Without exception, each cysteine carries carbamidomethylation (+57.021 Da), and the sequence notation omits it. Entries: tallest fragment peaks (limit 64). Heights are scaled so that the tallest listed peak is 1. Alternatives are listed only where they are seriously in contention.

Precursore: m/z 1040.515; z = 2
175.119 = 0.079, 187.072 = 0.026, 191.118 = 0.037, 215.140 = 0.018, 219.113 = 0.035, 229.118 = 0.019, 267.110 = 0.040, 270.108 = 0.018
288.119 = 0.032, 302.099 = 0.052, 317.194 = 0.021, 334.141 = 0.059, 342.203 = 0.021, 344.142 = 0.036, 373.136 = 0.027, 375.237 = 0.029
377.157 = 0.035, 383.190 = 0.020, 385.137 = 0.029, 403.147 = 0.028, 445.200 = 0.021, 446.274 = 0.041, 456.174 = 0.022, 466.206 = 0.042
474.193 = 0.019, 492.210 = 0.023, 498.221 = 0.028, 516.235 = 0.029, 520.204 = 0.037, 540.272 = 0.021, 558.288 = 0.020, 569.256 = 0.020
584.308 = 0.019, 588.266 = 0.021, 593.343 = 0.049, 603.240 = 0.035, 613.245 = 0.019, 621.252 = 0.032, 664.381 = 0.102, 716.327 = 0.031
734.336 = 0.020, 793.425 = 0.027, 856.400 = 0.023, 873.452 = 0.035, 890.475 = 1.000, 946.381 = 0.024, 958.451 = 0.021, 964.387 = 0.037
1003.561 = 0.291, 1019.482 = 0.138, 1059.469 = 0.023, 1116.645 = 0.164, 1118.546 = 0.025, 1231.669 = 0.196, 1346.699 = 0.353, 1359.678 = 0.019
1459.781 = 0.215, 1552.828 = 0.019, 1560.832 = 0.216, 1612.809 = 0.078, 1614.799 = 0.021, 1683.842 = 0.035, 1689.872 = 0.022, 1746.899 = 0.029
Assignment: FADGETLDDLLPEAFATVR (confidence 0.99)
Monoisotopic mass: 2079.0161 Da
Intensity explained: 81%
Protein match: Protein translocase subunit SecA (secA, A0ABY3Z7G9)
Neutral mass: 2079.015 Da
Fragment annotation:
- 175.119: y1
- 375.237: y3
- 446.274: y4
- 593.343: y5
- 664.381: y6
- 793.425: y7
- 890.475: y8
- 1003.561: y9
- 1116.645: y10
- 1231.669: y11
- 1346.699: y12
- 1459.781: y13
- 1560.832: y14
- 1689.872: y15
- 1746.899: y16
- 219.113: b2
- 334.141: b3
- 520.204: b5
- 621.252: b6
- 734.336: b7
- 964.387: b9
- 873.452: y8-NH3
- 603.240: b6-H2O
- 716.327: b7-H2O
- 946.381: b9-H2O
- 1059.469: b10-H2O
- 191.118: a2
- 492.210: a5
- 187.072: int AD
- 215.140: int TL
- 229.118: int LD
- 270.108: int GET-H2O
- 288.119: int GET
- 302.099: int DGE
- 342.203: int DLL
- 373.136: int ADGE
- 403.147: int DGET

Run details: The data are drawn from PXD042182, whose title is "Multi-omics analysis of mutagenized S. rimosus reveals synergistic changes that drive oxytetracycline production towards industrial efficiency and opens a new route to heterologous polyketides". organism=Streptomyces rimosus subsp. rimosus. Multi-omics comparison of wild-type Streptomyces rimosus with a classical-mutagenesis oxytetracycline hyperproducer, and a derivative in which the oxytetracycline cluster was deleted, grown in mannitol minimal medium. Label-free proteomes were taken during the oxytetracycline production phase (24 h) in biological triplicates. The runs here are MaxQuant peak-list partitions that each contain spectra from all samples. Recorded for this sample: material: cells. Enzyme used for proteolysis: trypsin. Instrument used: Q Exactive HF. Where isotope peaks gave a fragment's charge, it was converted to its singly charged m/z.